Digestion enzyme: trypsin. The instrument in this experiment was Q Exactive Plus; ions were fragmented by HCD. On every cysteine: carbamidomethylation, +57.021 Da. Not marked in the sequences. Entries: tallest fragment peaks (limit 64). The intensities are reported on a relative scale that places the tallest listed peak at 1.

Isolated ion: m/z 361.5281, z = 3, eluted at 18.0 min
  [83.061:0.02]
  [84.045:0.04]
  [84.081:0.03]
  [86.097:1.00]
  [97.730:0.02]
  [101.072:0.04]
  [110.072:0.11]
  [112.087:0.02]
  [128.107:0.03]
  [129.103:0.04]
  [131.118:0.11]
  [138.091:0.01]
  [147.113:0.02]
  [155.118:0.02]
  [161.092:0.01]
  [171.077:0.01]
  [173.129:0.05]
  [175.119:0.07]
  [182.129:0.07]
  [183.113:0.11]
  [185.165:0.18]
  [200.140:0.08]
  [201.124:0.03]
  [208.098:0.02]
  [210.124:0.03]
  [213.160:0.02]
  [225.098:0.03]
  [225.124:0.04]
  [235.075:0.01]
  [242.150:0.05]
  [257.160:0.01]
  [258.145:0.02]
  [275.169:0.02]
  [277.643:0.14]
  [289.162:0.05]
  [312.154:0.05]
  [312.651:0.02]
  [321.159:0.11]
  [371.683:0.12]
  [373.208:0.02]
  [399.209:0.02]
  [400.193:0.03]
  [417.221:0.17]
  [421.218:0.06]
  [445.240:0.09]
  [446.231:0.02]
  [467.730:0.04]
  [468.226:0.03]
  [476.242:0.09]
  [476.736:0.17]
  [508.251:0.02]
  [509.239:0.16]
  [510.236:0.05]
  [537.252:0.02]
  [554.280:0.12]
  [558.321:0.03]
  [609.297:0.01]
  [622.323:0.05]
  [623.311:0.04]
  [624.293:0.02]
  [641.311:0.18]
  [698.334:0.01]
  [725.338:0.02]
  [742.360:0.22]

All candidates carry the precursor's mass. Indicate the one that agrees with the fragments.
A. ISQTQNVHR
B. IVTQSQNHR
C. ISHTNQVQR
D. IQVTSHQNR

Option D. In terms of matched b and y ions, the counts are 2 for A, 6 for B, 3 for C and 11 for D.

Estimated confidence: almost certain
Labelled peaks: 175.119: y1, 289.162: y2, 417.221: y3, 554.280: y4, 277.643: y4++, 641.311: y5, 321.159: y5++, 742.360: y6, 371.683: y6++, 421.218: y7++, 242.150: b2, 399.209: y3-H2O, 400.193: y3-NH3, 537.252: y4-NH3, 312.154: y5-H2O++, 725.338: y6-NH3, 476.242: y8-H2O++, 476.736: y8-NH3++, 225.124: b2-NH3, 173.129: int VT-CO, 183.113: int VT-H2O, 201.124: int VT, 225.098: int SH, 84.045: imm Q-NH3, 86.097: imm L/I, 101.072: imm Q, 110.072: imm H, 112.087: imm R-NH3